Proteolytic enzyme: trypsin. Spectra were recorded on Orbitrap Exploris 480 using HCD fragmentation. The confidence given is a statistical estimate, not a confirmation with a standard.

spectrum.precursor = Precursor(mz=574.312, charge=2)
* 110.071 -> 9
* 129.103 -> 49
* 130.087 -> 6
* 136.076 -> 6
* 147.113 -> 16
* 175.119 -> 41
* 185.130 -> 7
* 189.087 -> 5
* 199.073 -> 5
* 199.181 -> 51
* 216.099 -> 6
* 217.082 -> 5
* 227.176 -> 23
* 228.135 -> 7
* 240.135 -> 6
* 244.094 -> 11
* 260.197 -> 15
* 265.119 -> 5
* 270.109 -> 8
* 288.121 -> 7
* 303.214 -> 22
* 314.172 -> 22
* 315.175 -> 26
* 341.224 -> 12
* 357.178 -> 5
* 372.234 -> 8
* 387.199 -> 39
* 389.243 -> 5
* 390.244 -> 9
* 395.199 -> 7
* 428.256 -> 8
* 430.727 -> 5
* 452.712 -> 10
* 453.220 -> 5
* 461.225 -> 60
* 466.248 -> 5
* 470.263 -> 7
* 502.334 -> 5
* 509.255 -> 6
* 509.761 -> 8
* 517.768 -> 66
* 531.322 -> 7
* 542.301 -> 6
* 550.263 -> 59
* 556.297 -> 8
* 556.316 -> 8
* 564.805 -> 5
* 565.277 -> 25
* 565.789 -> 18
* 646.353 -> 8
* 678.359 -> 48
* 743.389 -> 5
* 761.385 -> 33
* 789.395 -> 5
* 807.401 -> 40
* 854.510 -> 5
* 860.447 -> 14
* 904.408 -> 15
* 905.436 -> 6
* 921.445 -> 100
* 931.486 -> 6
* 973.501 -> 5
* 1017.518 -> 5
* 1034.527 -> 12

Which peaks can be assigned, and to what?
175.119: y1, 387.199: y3, 550.263: y4, 678.359: y5, 807.401: y6, 921.445: y7, 461.225: y7++, 1034.527: y8, 517.768: y8++, 227.176: b2, 470.263: b4, 973.501: b8, 789.395: y6-H2O, 395.199: y6-H2O++, 452.712: y7-NH3++, 509.255: y8-NH3++, 199.181: a2, 216.099: int. NE-CO, 228.135: int. LN, 244.094: int. NE, 357.178: int. LNE, 136.076: Y immonium

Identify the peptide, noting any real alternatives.
ILNEKYPDR, 0.99

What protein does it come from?
Glyceraldehyde-3-phosphate ferredoxin oxidoreductase (MMP0945, Q6LYP3, Methanococcus maripaludis), residues 430 to 438.

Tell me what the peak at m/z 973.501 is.
m/z 973.501 is b8: the first 8 residues (ILNEKYPD), charge 1+.

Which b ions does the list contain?
b2, b4 and b8.